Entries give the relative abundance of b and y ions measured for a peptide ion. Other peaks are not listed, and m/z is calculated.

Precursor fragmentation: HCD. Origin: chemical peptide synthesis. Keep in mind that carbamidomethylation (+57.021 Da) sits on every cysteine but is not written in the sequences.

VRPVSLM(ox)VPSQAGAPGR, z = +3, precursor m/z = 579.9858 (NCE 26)
165.100   13 y3²⁺
175.119   18 y1
200.619   2 y4²⁺
232.140   9 y2
256.177   55 b2
264.648   8 y6²⁺
326.711   61 b6²⁺
328.677   30 y7²⁺
329.193   163 y3
353.230   2 b3
372.193   7 y8²⁺
400.228   815 b7²⁺
400.230   815 y4
420.720   987 y9²⁺
449.763   202 b8²⁺
452.298   39 b4
457.252   498 y5
470.254   110 y10²⁺
498.289   59 b9²⁺
528.289   386 y6
539.330   50 b5
541.805   22 b10²⁺
543.772   7 y11²⁺
605.834   39 b11²⁺
641.353   128 b12²⁺
643.830   6 y13²⁺
652.414   263 b6
656.347   163 y7
669.864   22 b13²⁺
705.382   21 b14²⁺
741.890   25 y15²⁺
743.379   206 y8
799.449   547 b7
840.432   999 y9
898.518   707 b8
939.501   78 y10
1082.603   29 b10
1086.536   5 y11
1210.661   8 b11
1409.757   3 b14

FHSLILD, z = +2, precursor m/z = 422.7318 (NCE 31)
134.045   999 y1
247.129   550 y2
285.135   856 b2
372.167   596 b3
485.251   830 b4
598.335   814 b5
711.419   52 b6

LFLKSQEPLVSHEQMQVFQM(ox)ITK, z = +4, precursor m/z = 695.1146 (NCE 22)
147.113   193 y1
248.160   141 y2
261.160   442 b2
392.207   309 y6²⁺
423.740   366 b7²⁺
472.266   190 b8²⁺
505.771   100 y8²⁺
508.280   173 y4
546.295   93 b14³⁺
571.291   109 y9²⁺
589.975   158 b15³⁺
632.661   348 b16³⁺
636.339   410 y5
644.662   427 y16³⁺
665.684   138 b17³⁺
783.407   999 y6
802.071   123 y20³⁺
806.405   134 b20³⁺
811.887   153 y13²⁺
818.938   476 b14²⁺
839.766   801 y21³⁺
846.472   490 b7
861.421   247 y14²⁺
877.782   156 b22³⁺
882.475   504 y7
884.459   549 b15²⁺
888.789   240 y22³⁺
948.488   798 b16²⁺
966.490   345 y16²⁺
998.022   367 b17²⁺

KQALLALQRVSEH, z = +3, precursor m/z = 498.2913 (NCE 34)
110.071   452 immonium H
156.077   999 y1
257.161   74 b2
285.119   61 y2
328.198   40 b3
372.151   109 y3
378.193   19 y6²⁺
434.735   97 y7²⁺
441.282   46 b4
470.254   209 y8²⁺
471.220   51 y4
511.827   30 b9²⁺
526.796   289 y9²⁺
554.366   38 b5
561.361   16 b10²⁺
583.338   174 y10²⁺
604.877   27 b11²⁺
618.857   396 y11²⁺
625.403   48 b6
627.321   88 y5
669.399   70 b12²⁺
682.886   151 y12²⁺
755.379   236 y6
866.546   12 b8
868.464   279 y7
939.501   439 y8
1052.585   254 y9
1165.669   94 y10
1236.706   18 y11

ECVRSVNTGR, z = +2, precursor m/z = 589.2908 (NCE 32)
175.119   395 y1
232.140   76 y2
290.081   194 b2
333.188   133 y3
444.754   129 y8²⁺
447.231   128 y4
524.769   999 y9²⁺
545.250   133 b4
546.299   125 y5
633.331   521 y6
731.350   124 b6
845.393   189 b7
946.441   63 b8
1003.463   205 b9

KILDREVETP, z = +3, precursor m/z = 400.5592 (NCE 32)
116.071   999 y1
217.118   61 y2
242.186   37 b2
313.703   22 b5²⁺
355.270   10 b3
378.224   56 b6²⁺
427.758   66 b7²⁺
492.280   91 b8²⁺
542.803   22 b9²⁺
626.398   11 b5
755.441   13 b6
854.509   16 b7
983.552   32 b8

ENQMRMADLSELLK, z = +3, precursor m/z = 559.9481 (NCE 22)
147.113   84 y1
244.093   73 b2
260.197   62 y2
295.181   30 y5²⁺
351.723   129 y6²⁺
372.151   18 b3
373.281   55 y3
395.670   17 b6²⁺
409.237   119 y7²⁺
431.189   84 b7²⁺
444.755   26 y8²⁺
488.702   55 b8²⁺
502.324   121 y4
545.244   22 b9²⁺
588.326   731 y10²⁺
589.356   792 y5
653.846   620 y11²⁺
702.440   333 y6
717.876   473 y12²⁺
774.897   81 y13²⁺
817.467   999 y7
888.504   243 y8
1019.544   83 y9

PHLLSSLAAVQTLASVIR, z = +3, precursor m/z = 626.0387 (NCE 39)
175.119   733 y1
235.119   640 b2
288.203   156 y2
318.179   106 b6²⁺
348.203   185 b3
374.721   103 b7²⁺
410.240   85 b8²⁺
445.758   70 b9²⁺
461.287   205 b4
474.303   412 y4
545.341   818 y5
548.319   116 b5
635.351   296 b6
658.425   530 y6
748.435   225 b7
759.472   999 y7
819.472   518 b8
887.531   730 y8
890.509   511 b9
989.578   119 b10

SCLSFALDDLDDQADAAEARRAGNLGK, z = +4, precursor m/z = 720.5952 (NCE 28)
147.113   156 y1
159.113   115 y3²⁺
248.070   860 b2
361.154   317 b3
436.265   70 y8²⁺
448.186   125 b4
607.342   169 y12²⁺
624.317   78 y18³⁺
664.855   160 y13²⁺
666.292   110 b6
700.374   210 y14²⁺
701.002   144 y20³⁺
738.696   393 y21³⁺
762.375   513 y22³⁺
764.403   326 y15²⁺
811.398   377 y23³⁺
821.916   420 y16²⁺
840.409   462 y24³⁺
878.104   134 y25³⁺
879.430   999 y17²⁺
935.972   190 y18²⁺
993.485   444 y19²⁺
1050.999   764 y20²⁺
1107.541   350 y21²⁺
1143.059   240 y22²⁺

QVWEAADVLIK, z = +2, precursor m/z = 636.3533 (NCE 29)
147.113   138 y1
228.134   313 b2
260.197   120 y2
373.281   110 y3
414.214   56 b3
472.349   123 y4
522.790   83 y9²⁺
543.256   21 b4
587.376   134 y5
658.413   293 y6
729.451   588 y7
858.493   548 y8
899.426   20 b8
1044.572   999 y9
1143.641   57 y10

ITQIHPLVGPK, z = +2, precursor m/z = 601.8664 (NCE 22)
147.113   269 y1
215.139   999 b2
244.166   28 y2
301.187   60 y3
343.198   205 b3
400.255   34 y4
430.771   21 y8²⁺
456.282   145 b4
494.801   358 y9²⁺
513.340   25 y5
545.324   430 y10²⁺
593.341   527 b5
610.392   357 y6
747.451   404 y7
860.535   181 y8
902.546   52 b8
988.594   109 y9

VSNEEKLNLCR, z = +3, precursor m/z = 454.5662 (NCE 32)
175.119   302 y1
187.108   268 b2
224.620   13 y3²⁺
301.151   16 b3
335.150   279 y2
338.184   10 y5²⁺
402.231   226 y6²⁺
448.234   318 y3
466.753   167 y7²⁺
531.274   124 y8²⁺
562.277   882 y4
588.296   356 y9²⁺
594.290   31 b10²⁺
631.812   998 y10²⁺
675.361   999 y5
687.331   10 b6
803.456   413 y6
932.498   268 y7
1061.541   100 y8